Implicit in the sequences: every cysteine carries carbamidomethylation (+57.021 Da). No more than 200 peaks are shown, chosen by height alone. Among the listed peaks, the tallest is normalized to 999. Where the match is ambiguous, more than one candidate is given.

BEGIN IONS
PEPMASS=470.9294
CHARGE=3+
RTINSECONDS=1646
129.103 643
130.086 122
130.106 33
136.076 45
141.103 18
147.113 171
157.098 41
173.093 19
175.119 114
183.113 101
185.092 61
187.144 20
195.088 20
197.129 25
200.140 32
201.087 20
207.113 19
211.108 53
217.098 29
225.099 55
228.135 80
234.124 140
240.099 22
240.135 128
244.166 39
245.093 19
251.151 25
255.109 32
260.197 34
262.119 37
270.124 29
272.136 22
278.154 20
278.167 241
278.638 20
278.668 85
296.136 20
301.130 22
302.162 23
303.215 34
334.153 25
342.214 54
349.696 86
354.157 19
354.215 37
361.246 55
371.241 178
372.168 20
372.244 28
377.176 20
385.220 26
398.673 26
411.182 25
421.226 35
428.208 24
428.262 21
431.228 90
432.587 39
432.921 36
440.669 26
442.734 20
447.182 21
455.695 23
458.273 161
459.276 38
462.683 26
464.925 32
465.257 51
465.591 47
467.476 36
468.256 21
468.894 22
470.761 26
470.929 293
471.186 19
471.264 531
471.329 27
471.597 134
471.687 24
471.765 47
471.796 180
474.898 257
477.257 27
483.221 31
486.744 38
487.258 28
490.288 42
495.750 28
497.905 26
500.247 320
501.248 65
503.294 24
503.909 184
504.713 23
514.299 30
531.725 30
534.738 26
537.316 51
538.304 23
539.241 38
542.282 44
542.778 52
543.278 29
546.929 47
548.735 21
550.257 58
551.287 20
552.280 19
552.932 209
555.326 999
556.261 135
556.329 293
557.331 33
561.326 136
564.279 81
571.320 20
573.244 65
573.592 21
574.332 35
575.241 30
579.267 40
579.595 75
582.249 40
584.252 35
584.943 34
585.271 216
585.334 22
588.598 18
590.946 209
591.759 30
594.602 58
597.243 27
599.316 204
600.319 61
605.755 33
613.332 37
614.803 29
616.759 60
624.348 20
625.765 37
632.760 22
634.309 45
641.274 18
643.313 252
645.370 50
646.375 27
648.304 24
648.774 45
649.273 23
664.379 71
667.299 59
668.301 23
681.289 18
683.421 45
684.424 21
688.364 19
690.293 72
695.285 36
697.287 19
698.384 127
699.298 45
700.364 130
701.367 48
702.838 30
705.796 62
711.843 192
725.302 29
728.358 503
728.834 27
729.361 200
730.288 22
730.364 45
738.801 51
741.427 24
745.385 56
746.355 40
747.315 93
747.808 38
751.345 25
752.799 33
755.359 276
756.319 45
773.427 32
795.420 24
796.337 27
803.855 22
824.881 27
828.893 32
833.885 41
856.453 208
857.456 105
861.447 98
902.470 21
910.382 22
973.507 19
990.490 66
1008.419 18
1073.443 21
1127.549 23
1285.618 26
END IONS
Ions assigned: y1+ +R (175.119), y3+ +PV (371.241), y4+ +S (458.273), y5+ +P (555.326), y5++ (278.167), y6+ +K (683.421), y6++ (342.214), y11+++ (432.587), b2+ +DR (272.136), b3+ +L (385.220), b4+ +D (500.247), b5+ +V (599.316), b6+ +E (728.358), b7+ +K (856.453), b8++ +P (477.257), y3-NH3+ (354.215), y5-H2O+ (537.316), y5-NH3+ (538.304), y10-H2O++ (561.326), b2-NH3+ (255.109), b4-NH3+ (483.221), b8-H2O++ (468.256), a5+ (571.320), a6+ (700.364), prec-H2O+++ (464.925), prec-NH3+++ (465.257), prec+++ (470.929), y5++ iso1 (278.668), y3+ iso1 (372.244), y11+++ iso1 (432.921), y4+ iso1 (459.276), prec-NH3+++ iso1 (465.591), b4+ iso1 (501.248), y5+ iso1 (556.329), y5+ iso2 (557.331), b5+ iso1 (600.319), y6+ iso1 (684.424), a6+ iso1 (701.367), b6+ iso1 (729.361), b6+ iso2 (730.364), b7+ iso1 (857.456)
Proposed sequence: DRLDVEKPSPVR (99%)
Mods: none
Theoretical neutral mass: 1409.7627 Da
Precursor error: +2.6 ppm
Intensity explained: 36%
Backbone bonds with an ion: 10 of 11
Protein: BMS1, ribosome biogenesis factor (Bms1, G3HKS8)
Position in protein: 555-566
Protein's organism: Cricetulus griseus
Probably co-isolated: HLCQQLQAEQAAAEKR, charge 4, m/z 470.99; its peaks: b2+ (251.151), y2+ (303.215), b3+ (411.182), y4+ (503.294), b4+ (539.241), y5+ (574.332), y6+ (645.370), b5+ (667.299), y7+ (773.427), y8+ (902.470), y9+ (973.507)

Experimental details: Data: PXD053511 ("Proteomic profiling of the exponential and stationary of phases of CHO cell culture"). The sample under study is from Cricetulus griseus. Sample conditions: strain: CHO-K1GS (non-antibody producing); material: cell pellet; medium: CD FortiCHO with 4 mM L-glutamine; treatment: cycloheximide before harvest; dose: 100 µg/ml for 5 min; time: 96 h (exponential phase). The digesting enzyme was trypsin. MS instrument: Orbitrap Eclipse | fragmentation: HCD.